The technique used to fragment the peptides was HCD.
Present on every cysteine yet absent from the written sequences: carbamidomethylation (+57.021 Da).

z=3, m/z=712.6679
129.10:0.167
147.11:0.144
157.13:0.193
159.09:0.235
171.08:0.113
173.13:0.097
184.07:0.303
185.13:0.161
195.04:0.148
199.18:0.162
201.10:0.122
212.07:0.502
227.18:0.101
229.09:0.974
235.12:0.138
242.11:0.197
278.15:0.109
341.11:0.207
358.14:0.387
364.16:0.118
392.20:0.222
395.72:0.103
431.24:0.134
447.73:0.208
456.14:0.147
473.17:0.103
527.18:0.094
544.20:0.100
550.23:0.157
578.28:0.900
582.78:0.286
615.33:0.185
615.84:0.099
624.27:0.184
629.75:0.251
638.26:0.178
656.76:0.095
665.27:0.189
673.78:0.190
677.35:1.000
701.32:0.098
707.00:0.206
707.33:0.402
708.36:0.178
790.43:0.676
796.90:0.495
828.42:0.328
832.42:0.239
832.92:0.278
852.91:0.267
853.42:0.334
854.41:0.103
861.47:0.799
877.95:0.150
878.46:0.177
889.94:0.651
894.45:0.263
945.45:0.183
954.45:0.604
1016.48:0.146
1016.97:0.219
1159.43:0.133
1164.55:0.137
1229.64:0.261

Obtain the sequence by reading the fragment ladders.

In neutral form, the 3+ precursor at m/z 712.6679 has a mass of 2134.982 Da.

y series, read from the C-terminus, starting from water plus a proton (19.018):
y1 147.11: +128.09 = K
y2 278.15: +131.04 = M
y3 392.20: +114.05 = N
y4 578.28: +186.08 = W
y5 677.35: +99.07 = V
y6 790.43: +113.08 = L/I
y7 861.47: +71.04 = A
y(n) 1229.64: +368.17 = residues not identified by this step
Difference between MH+ and the last y ion: 906.35 = residues not identified by this step

The b ladder begins at 1.007 (a proton) and is read from the N-terminus:
b2 229.09: +228.08 = perhaps M + P, or N + N (order unknown)
b3 358.14: +129.05 = E
b4 473.17: +115.03 = D
b5 544.20: +71.03 = A

Between the cleavages of b 544.20 and y 1229.64, by the precursor mass: 363.16 = residues not identified by this step

The steps fix {228.08}EDA{363.16}{368.17}ALVWNMK, where a mass stands for residues that they leave open. Any L could be I.

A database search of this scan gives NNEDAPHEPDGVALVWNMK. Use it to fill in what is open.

228.08: NN, 228.086 by calculation
363.16: PHE, 363.154 by calculation
368.17: PDGV, 368.170 by calculation
Total: 2134.974 Da calculated, 2134.982 Da from the precursor.

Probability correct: 99%
Ion assignments: 147.11 y1+; 278.15 y2+; 392.20 y3+; 578.28 y4+; 677.35 y5+; 790.43 y6+; 395.72 y6++; 861.47 y7+; 431.24 y7++; 1229.64 y11+; 615.33 y11++; 796.90 y14++; 832.42 y15++; 889.94 y16++; 954.45 y17++; 229.09 b2+; 358.14 b3+; 473.17 b4+; 544.20 b5+; 638.26 b12++; 129.10 y1-H2O+; 945.45 y17-H2O++; 212.07 b2-NH3+; 341.11 b3-NH3+; 456.14 b4-NH3+; 527.18 b5-NH3+; 1159.43 b11-NH3+; 629.75 b12-NH3++; 665.27 b13-NH3++; 201.10 a2+; 707.00 prec-NH3+++; 157.13 int(AL-CO); 185.13 int(AL); 235.12 int(PH); 364.16 int(PHE); 159.09 W immonium; 707.33 prec-NH3+++ 13C; 832.92 y15++ 13C